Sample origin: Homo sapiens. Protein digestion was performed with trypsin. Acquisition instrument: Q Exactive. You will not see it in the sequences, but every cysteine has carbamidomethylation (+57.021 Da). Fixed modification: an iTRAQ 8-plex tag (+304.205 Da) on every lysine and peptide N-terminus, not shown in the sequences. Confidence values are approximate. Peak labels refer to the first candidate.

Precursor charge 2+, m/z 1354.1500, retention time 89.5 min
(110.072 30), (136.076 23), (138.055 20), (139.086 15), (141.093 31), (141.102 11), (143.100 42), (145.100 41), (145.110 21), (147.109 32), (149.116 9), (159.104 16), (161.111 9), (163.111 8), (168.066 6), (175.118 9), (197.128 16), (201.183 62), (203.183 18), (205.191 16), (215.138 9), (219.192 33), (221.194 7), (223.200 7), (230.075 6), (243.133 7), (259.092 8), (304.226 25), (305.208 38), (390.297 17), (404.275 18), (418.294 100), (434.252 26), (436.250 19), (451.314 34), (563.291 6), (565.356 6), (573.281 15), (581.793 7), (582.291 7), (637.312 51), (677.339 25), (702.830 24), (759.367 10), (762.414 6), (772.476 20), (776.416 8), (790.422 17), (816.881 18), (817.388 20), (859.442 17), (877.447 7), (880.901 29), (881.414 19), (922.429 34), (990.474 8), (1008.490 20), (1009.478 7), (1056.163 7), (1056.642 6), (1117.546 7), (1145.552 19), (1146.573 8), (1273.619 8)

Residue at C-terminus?
Methionine, written M.

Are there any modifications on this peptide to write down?
No.

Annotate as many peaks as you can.
434.252 = b(1) +E, 563.291 = b(2) +E, 677.339 = b(3) +N, 790.422 = b(4) +L, 877.447 = b(5) +S, 1008.490 = b(6) +M, 1145.552 = b(7) +H, 1273.619 = b(8) +Q, 759.367 = b(10) 2+ +ML, 816.881 = b(11) 2+ +D, 880.901 = b(12) 2+ +Q, 859.442 = b(5)-H2O, 990.474 = b(6)-H2O, 922.429 = b(13)-H2O 2+, 1117.546 = a(7), 110.072 = H immonium, 305.208 = whole tag, 817.388 = b(11) 2+ isotope

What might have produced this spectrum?
EENLSMHQMLDQTLLELNNM
Probability correct: 0.99

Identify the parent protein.
Isoform 2 of Tropomyosin alpha-1 chain (TPM1, P09493-2), residues 209 to 228 (other genes whose proteins hold it: 1).